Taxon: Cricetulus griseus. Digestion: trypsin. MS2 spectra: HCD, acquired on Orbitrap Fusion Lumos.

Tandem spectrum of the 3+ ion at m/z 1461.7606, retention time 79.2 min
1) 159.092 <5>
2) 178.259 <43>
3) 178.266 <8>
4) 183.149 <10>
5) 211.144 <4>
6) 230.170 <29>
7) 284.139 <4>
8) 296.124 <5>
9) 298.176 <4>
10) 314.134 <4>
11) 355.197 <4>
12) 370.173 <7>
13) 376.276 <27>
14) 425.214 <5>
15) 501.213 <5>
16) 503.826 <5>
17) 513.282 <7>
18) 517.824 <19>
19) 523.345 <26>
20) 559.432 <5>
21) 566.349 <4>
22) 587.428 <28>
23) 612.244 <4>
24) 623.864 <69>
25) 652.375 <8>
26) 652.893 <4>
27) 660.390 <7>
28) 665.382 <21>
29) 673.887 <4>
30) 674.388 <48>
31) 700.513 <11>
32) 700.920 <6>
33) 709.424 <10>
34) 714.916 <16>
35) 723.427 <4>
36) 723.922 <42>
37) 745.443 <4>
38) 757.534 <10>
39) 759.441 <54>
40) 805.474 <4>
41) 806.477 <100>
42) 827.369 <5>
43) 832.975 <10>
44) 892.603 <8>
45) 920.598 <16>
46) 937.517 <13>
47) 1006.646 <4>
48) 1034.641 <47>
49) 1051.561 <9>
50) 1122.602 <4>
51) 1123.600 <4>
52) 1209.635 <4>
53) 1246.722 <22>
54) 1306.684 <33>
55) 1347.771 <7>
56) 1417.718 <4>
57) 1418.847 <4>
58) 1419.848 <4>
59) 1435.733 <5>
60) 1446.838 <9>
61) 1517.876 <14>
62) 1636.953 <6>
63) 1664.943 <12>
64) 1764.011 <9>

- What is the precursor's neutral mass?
  It comes to 4382.260 Da, via (m/z − 1.00728) × 3.

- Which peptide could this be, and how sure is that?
    (tmt)-K(tmt)IGYNPDTVAFVPISGWNGDNMLEPSANMPWFK(tmt)	very strong

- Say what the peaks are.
  376.28 is y(1), 523.35 is y(2), 709.42 is y(3), 806.48 is y(4), 937.52 is y(5), 1051.56 is y(6), 1122.60 is y(7), 1209.64 is y(8), 1306.68 is y(9), 1435.73 is y(10), 587.43 is b(1), 700.51 is b(2), 757.53 is b(3), 920.60 is b(4), 1034.64 is b(5), 517.82 is b(5) 2+, 566.35 is b(6) 2+, 1246.72 is b(7), 623.86 is b(7) 2+, 1347.77 is b(8), 674.39 is b(8) 2+, 1446.84 is b(9), 723.92 is b(9) 2+, 1517.88 is b(10), 759.44 is b(10) 2+, 1664.94 is b(11), 832.98 is b(11) 2+, 1764.01 is b(12), 1417.72 is y(10)-H2O, 665.38 is b(8)-H2O 2+, 714.92 is b(9)-H2O 2+, 559.43 is a(1), 892.60 is a(4), 1006.65 is a(5), 1418.85 is a(9), 1636.95 is a(11), 183.15 is int PI-CO, 211.14 is int PI, 284.14 is int PW, 296.12 is int PDT-H2O, 298.18 is int PIS, 314.13 is int PDT, 355.20 is int PISG, 370.17 is int PSAN, 501.21 is int PSANM, 159.09 is immonium W, 230.17 is cleaved tag, 1123.60 is y(7) isotope, 1419.85 is a(9) isotope